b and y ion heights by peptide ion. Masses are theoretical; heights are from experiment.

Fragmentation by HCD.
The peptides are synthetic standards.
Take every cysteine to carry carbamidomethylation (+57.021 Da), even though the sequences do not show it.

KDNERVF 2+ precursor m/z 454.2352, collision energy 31
166.086	50	y1
244.129	30	b2
322.162	60	b5 2+
371.696	20	b6 2+
421.256	70	y3
550.298	60	y4
643.316	10	b5
664.341	420	y5
779.368	999	y6

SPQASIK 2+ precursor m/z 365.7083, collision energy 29
147.113	370	y1
185.092	130	b2
260.197	110	y2
313.151	10	b3
322.192	999	y6 2+
347.229	130	y3
384.188	120	b4
418.266	330	y4
471.220	10	b5
546.325	370	y5
643.377	150	y6

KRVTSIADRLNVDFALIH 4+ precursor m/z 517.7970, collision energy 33
156.077	999	y1
269.161	220	y2
285.203	10	b2
286.679	20	b5 2+
300.679	30	y5 2+
343.221	30	b6 2+
382.245	80	y3
418.914	60	b11 3+
451.937	10	b12 3+
453.282	130	y4
485.319	10	b4
490.279	80	b13 3+
514.304	30	b9 2+
539.302	10	b14 3+
570.846	10	b10 2+
572.352	60	b5
599.341	20	y10 2+
600.350	100	y5
627.867	270	b11 2+
656.854	60	y11 2+
677.402	40	b12 2+
685.436	20	b6
692.373	230	y12 2+
715.377	50	y6
734.915	290	b13 2+
748.915	20	y13 2+
792.431	20	y14 2+
808.449	60	b14 2+
843.968	110	b15 2+
892.489	10	y16 2+
900.510	70	b16 2+

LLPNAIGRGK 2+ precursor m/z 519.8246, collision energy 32
147.113	10	y1
227.175	60	b2
358.214	20	y7 2+
406.741	999	y8 2+
417.257	70	y4
463.283	40	y9 2+
530.341	80	y5
601.378	130	y6
715.421	120	y7
812.474	340	y8

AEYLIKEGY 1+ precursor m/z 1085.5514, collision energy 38
182.081	40	y1
201.087	619	b2
239.103	20	y2
364.150	999	b3
477.234	110	b4
496.240	150	y4
609.324	10	y5
847.456	20	b7